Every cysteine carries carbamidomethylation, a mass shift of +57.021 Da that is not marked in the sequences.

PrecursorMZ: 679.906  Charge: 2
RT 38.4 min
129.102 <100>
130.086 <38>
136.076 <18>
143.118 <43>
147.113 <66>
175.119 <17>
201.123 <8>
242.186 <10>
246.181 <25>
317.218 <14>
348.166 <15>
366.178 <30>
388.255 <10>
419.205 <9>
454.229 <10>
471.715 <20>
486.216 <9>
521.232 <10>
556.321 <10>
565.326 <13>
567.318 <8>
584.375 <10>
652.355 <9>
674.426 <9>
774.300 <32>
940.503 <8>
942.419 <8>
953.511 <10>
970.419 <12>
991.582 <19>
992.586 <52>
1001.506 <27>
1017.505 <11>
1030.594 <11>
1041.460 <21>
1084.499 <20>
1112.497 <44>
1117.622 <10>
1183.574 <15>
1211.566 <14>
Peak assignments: 147.113 is y1 +K, 317.218 is y3 +LG, 674.426 is y6 +PLF, 1030.594 is y10, 1117.622 is y11 +S, 242.186 is b2 +LK, 129.102 is y1-H2O, 130.086 is y1-NH3
First choice: LKSPSTAPLFLGK
Chance of being right: 0.90
Bonds covered: 5 of 12 | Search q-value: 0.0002 | Residues whose order the peaks leave open: L1-K2, P4-A7, P8-F10, L11-G12

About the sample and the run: Experimental condition: organism: Metallosphaera javensis; material: whole cells; treatment: none (host monoculture). Proteolysis was carried out with trypsin. Instrument and fragmentation method: Orbitrap Exploris 480, HCD.